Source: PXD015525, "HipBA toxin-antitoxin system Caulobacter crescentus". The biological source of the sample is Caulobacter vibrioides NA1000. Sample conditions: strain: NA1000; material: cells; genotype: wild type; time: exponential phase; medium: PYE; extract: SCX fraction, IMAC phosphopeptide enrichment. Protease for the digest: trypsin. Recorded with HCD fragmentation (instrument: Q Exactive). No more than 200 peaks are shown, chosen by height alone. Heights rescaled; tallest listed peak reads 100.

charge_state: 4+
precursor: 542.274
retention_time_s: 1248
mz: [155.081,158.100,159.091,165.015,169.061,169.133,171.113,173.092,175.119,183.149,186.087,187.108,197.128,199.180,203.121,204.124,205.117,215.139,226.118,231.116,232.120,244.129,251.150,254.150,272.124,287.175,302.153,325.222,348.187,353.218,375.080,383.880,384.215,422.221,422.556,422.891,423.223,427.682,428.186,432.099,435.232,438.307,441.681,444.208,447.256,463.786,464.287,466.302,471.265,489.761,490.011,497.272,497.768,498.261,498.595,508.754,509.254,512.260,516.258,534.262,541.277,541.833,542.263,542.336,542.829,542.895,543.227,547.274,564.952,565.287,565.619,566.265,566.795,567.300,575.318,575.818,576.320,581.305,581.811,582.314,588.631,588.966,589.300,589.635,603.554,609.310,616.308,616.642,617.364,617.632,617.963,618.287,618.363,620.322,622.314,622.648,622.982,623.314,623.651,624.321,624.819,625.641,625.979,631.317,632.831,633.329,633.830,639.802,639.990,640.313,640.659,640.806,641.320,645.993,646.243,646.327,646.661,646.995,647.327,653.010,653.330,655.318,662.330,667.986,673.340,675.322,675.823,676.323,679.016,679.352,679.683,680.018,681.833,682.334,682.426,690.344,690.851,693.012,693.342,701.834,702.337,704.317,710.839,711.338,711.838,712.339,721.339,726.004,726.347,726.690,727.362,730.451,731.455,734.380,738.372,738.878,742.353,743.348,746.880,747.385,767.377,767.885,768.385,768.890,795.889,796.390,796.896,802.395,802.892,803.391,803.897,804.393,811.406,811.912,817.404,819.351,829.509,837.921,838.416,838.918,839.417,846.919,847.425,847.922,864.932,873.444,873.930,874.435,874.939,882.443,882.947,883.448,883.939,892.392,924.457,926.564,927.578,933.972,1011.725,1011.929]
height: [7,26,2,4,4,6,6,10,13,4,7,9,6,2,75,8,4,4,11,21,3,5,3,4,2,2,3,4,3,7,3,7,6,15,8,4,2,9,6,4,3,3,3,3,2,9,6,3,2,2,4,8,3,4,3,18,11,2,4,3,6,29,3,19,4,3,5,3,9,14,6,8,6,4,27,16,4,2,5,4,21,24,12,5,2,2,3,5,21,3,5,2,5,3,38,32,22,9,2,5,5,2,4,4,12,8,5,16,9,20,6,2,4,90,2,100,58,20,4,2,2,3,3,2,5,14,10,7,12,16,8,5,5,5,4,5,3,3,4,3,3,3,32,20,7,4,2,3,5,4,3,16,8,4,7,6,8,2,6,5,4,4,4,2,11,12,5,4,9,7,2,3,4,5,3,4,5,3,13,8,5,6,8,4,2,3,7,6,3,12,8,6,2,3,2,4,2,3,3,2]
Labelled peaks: 175.119 y1 +R, 435.232 y3 +YP, 575.318 y9^2, 383.880 y9^3, 632.831 y10^2 +D, 422.221 y10^3, 690.344 y11^2 +D, 746.880 y12^2 +I, 498.261 y12^3, 811.406 y13^2 +E, 846.919 y14^2 +A, 564.952 y14^3, 882.443 y15^2 +A, 588.631 y15^3, 622.314 y16^3 +T, 645.993 y17^3 +A, 679.016 y18^3 +V, 231.116 b2 +MV, 302.153 b3 +A, 681.833 y11-NH3^2, 738.372 y12-NH3^2, 802.395 y13-H2O^2, 802.892 y13-NH3^2, 837.921 y14-H2O^2, 838.416 y14-NH3^2, 873.444 y15-H2O^2, 873.930 y15-NH3^2, 924.457 y16-NH3^2, 203.121 a2, 155.081 int AT-H2O, 171.113 int VA, 173.092 int AT, 226.118 int ATA-H2O, 244.129 int ATA, 272.124 int AAE, 204.124 a2 13C, 232.120 b2 13C, 384.215 y9^3 13C, 422.556 y10^3 13C, 422.891 y10^3 13C2, 423.223 y10^3 13C3, 498.595 y12^3 13C, 565.287 y14^3 13C, 565.619 y14^3 13C2, 575.818 y9^2 13C, 576.320 y9^2 13C2, 588.966 y15^3 13C, 589.300 y15^3 13C2, 589.635 y15^3 13C3, 622.648 y16^3 13C, 622.982 y16^3 13C2, 623.314 y16^3 13C3, 633.329 y10^2 13C, 633.830 y10^2 13C2, 646.327 y17^3 13C, 646.661 y17^3 13C2, 646.995 y17^3 13C3, 679.352 y18^3 13C, 679.683 y18^3 13C2, 680.018 y18^3 13C3, 682.334 y11-NH3^2 13C, 690.851 y11^2 13C, 738.878 y12-NH3^2 13C, 747.385 y12^2 13C, 803.391 y13-NH3^2 13C, 803.897 y13-NH3^2 13C2, 804.393 y13-NH3^2 13C3, 811.912 y13^2 13C, 838.918 y14-NH3^2 13C, 839.417 y14-NH3^2 13C2, 847.425 y14^2 13C, 847.922 y14^2 13C2, 874.435 y15-NH3^2 13C, 874.939 y15-NH3^2 13C2, 882.947 y15^2 13C, 883.448 y15^2 13C2
Rank 1: MVATAAEIDDRPSAFRYPR, 99%
Modified residues: none | Formula: C94H148N28O29S | Calculated mass: 2165.0688 Da | Matched intensity: 58% | Bonds covered: 12 of 18 | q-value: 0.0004 | Protein match: 1-deoxy-D-xylulose-5-phosphate synthase (dxs, B8GXC4) | Species: Caulobacter vibrioides | Stretches of unproven order: R11-R16, Y17-P18